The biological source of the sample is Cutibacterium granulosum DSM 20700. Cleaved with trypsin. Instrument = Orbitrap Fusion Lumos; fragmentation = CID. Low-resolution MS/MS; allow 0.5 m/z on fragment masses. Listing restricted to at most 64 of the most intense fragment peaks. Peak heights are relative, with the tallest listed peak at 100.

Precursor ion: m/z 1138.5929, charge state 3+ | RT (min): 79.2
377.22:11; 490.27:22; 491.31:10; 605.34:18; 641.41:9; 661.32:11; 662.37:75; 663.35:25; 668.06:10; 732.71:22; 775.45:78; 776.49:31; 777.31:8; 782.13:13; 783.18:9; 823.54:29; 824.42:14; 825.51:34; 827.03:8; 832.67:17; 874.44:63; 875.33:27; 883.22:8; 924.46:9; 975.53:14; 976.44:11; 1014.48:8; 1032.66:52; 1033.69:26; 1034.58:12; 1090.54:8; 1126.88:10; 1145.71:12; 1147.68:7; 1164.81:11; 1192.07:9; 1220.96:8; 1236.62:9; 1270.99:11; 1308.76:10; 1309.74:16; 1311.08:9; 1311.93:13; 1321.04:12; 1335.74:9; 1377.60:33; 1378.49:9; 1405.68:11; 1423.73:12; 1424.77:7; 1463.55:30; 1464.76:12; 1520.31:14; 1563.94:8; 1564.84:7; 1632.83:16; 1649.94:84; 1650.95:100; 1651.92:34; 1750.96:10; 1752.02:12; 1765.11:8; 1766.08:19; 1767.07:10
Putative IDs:
  KANPGLLEPLMAVEVTTPEDYLGTVIGDLN(deam)SR [weak, 50%]
  KANPGLLEPLMAVEVTTPEDYLGTVIGDIN(deam)SR [weak, 50%]
Mass alone cannot separate the I and L versions.
Neutral mass: 3412.757 Da
Annotation for the leading candidate:
377.22  y3
490.27  y4
491.31  y4+i
605.34  y5
662.37  y6
663.35  y6+i
668.06  b13^2
732.71  b14^2
775.45  y7
776.49  y7+i
782.13  b15^2
823.54  b8
824.42  b8+i
825.51  y15^2
832.67  b16^2
874.44  y8
875.33  y8+i
883.22  b17^2
975.53  y9
1014.48  y10-H2O
1032.66  y10
1145.71  y11
1147.68  b11-NH3
1164.81  b11
1192.07  b22^2
1270.99  b24^2
1308.76  y12
1405.68  b27^2 or y13-H2O
1423.73  y13
1424.77  y13+i
1632.83  y15-NH3
1649.94  y15
1650.95  y15+i
1750.96  y16
1752.02  y16+i
1765.11  b17